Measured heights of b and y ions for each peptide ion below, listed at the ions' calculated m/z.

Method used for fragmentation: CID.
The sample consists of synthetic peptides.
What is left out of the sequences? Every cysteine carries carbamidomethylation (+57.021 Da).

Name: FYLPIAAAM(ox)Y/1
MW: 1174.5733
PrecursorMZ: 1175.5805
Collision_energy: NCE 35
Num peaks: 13
400.154 30 y3+
424.223 80 b3+
471.191 30 y4+
521.276 60 b4+
542.228 160 y5+
634.360 60 b5+
655.312 20 y6+
705.397 200 b6+
752.365 999 y7+
776.434 270 b7+
847.471 410 b8+
865.449 320 y8+
994.507 539 b9+

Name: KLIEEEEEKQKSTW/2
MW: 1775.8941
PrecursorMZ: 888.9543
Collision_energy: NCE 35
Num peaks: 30
306.145 40 y2+
355.270 50 b3+
393.177 10 y3+
484.313 60 b4+
500.745 20 b8++
521.272 160 y4+
613.356 90 b5+
628.822 60 b10++
647.302 20 y10++
649.330 100 y5+
692.870 599 b11++
711.823 20 y11++
736.386 270 b12++
742.398 130 b6+
768.365 330 y12++
777.425 380 y6+
786.909 999 b13++
824.907 260 y13++
871.441 559 b7+
906.468 110 y7+
1000.483 280 b8+
1035.510 110 y8+
1128.578 290 b9+
1164.553 120 y9+
1256.637 180 b10+
1293.596 120 y10+
1384.732 90 b11+
1422.638 100 y11+
1471.764 20 b12+
1535.722 30 y12+

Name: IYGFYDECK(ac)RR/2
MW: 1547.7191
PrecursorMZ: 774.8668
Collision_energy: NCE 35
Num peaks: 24
277.155 80 b2+
331.220 140 y2+
334.176 180 b3+
395.703 999 y5++
453.217 180 y6++
481.245 60 b4+
501.326 40 y3+
534.748 60 y7++
608.282 140 y8++
609.760 20 b9++
636.793 519 y9++
644.308 260 b5+
661.356 270 y4+
687.811 30 b10++
718.325 280 y10++
759.335 290 b6+
790.399 410 y5+
888.377 430 b7+
905.426 60 y6+
1048.408 10 b8+
1068.489 40 y7+
1218.514 30 b9+
1272.579 20 y9+
1374.615 310 b10+

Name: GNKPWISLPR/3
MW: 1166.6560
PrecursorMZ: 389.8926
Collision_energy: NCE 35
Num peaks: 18
172.072 30 b2+
175.119 80 y1+
193.132 20 y3++
236.648 180 y4++
272.172 320 y2+
292.153 30 b5++
293.190 90 y5++
300.167 10 b3+
348.695 729 b6++
385.256 80 y3+
397.219 30 b4+
434.756 70 y7++
448.753 100 b8++
472.288 999 y4+
498.803 200 y8++
583.299 140 b5+
585.372 40 y5+
696.383 140 b6+

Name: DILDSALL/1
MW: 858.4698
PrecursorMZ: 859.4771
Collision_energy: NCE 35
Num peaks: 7
342.202 20 b3+
457.229 20 b4+
518.282 20 y5+
544.261 20 b5+
615.298 380 b6+
631.366 30 y6+
728.383 999 b7+

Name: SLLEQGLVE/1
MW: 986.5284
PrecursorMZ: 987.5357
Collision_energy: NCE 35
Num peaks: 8
443.250 30 b4+
545.293 80 y5+
571.309 60 b5+
628.330 50 b6+
674.336 70 y6+
741.414 360 b7+
787.420 70 y7+
840.483 999 b8+

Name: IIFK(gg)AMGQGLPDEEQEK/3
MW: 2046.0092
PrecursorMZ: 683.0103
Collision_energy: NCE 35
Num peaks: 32
227.175 70 b2+
374.244 50 b3+
437.693 490 y7++
438.244 150 b7++
494.235 80 y8++
502.273 40 b8++
522.746 20 y9++
530.784 50 b9++
533.257 30 y4+
586.775 20 y10++
587.326 589 b10++
615.286 140 y11++
616.382 60 b4+
635.852 10 b11++
662.299 120 y5+
687.419 20 b5+
716.325 90 y13++
777.326 80 y6+
818.459 80 b6+
822.409 50 b14++
837.394 120 y14++
874.379 999 y7+
875.481 370 b7+
886.438 10 b15++
910.928 739 y15++
950.959 20 b16++
967.470 40 y16++
987.463 20 y8+
1003.539 20 b8+
1044.484 50 y9+
1060.561 70 b9+
1173.645 160 b10+

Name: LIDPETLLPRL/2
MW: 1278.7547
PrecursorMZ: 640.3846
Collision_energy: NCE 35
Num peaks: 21
227.175 230 b2+
288.203 30 y2+
342.202 490 b3+
385.256 919 y3+
439.255 20 b4+
469.787 619 y8++
498.340 559 y4+
527.301 759 y9++
568.298 60 b5+
574.837 90 b10++
583.843 40 y10++
611.424 180 y5+
669.345 190 b6+
712.472 160 y6+
782.429 370 b7+
841.514 40 y7+
895.513 500 b8+
938.567 999 y8+
992.566 10 b9+
1053.594 959 y9+
1166.678 10 y10+

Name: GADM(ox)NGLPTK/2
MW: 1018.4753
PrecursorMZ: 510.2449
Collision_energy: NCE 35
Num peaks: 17
147.113 10 y1+
244.093 20 b3+
248.160 30 y2+
345.213 999 y3+
388.702 10 y7++
391.128 50 b4+
446.216 360 y8++
458.297 50 y4+
481.734 10 y9++
515.319 20 y5+
562.193 20 b6+
629.362 60 y6+
675.277 410 b7+
772.329 20 b8+
776.397 50 y7+
873.377 50 b9+
891.424 40 y8+

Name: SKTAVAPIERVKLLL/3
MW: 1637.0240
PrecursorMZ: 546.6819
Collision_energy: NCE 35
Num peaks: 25
216.134 243 b2+
245.186 27 y2+
317.182 40 b3+
358.270 13 y3+
371.271 40 y6++
388.219 40 b4+
486.365 13 y4+
487.287 122 b5+
492.334 27 y8++
540.861 122 y9++
558.325 27 b6+
576.379 149 y10++
576.840 175 b11++
585.433 13 y5+
625.913 175 y11++
640.888 40 b12++
655.377 27 b7+
661.432 932 y12++
697.430 54 b13++
711.956 999 y13++
741.535 13 y6+
753.972 95 b14++
870.577 13 y7+
1080.714 67 y9+
1151.751 13 y10+

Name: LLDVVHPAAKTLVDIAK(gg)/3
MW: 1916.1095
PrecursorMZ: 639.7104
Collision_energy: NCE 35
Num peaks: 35
227.175 150 b2+
261.156 230 y1+
332.193 140 y2+
342.202 130 b3+
386.732 20 y6++
387.729 10 b7++
423.248 10 b8++
441.271 70 b4+
445.277 90 y3+
501.303 10 y8++
522.814 40 b10++
536.822 10 y9++
540.339 60 b5+
560.304 100 y4+
572.340 30 y10++
573.338 60 b11++
620.867 729 y11++
629.880 120 b12++
659.372 80 y5+
677.398 90 b6+
679.414 120 b13++
689.396 220 y12++
736.927 260 b14++
738.930 180 y13++
772.456 120 y6+
774.451 10 b7+
788.464 110 y14++
793.469 90 b15++
828.988 300 b16++
845.488 999 b8+
873.504 180 y7+
902.520 190 y16++
916.525 50 b9+
1044.620 30 b10+
1240.726 40 y11+

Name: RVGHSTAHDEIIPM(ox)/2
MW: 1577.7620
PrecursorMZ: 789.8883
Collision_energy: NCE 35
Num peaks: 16
263.106 290 y2+
376.190 30 y3+
450.257 10 b4+
481.234 10 b9++
545.755 50 b10++
602.297 180 b11++
638.337 10 b6+
658.839 300 b12++
707.365 70 b13++
709.374 30 b7+
846.433 20 b8+
870.403 20 y7+
961.460 40 b9+
1090.502 20 b10+
1203.587 100 b11+
1316.671 999 b12+